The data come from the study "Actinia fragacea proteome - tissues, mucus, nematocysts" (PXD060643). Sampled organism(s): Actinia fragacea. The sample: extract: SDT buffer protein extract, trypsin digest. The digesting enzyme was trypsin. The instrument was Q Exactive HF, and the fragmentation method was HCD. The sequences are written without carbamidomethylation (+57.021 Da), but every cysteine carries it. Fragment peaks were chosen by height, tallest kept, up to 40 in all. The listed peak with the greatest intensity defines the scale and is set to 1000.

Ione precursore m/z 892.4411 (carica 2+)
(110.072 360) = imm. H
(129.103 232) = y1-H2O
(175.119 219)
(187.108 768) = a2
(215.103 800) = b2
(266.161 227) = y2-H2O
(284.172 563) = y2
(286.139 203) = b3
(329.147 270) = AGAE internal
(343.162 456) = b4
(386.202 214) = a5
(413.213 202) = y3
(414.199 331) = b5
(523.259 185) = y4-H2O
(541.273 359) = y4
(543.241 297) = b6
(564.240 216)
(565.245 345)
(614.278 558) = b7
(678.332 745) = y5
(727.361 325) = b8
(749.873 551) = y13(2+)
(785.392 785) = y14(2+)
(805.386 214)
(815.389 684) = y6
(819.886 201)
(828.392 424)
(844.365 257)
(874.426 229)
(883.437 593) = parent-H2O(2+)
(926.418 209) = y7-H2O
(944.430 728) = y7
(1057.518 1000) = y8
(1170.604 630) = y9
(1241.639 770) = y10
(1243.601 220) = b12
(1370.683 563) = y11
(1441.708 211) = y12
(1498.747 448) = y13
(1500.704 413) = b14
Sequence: DVAGAEALLEHHQEHK - 99%
Modified residues: none
Molecular formula: C76H118N24O26
Monoisotopic mass: 1782.8649 Da
Matched intensity: 88%
Cleavages seen: 13 of 15
Measured neutral mass: 1782.868 Da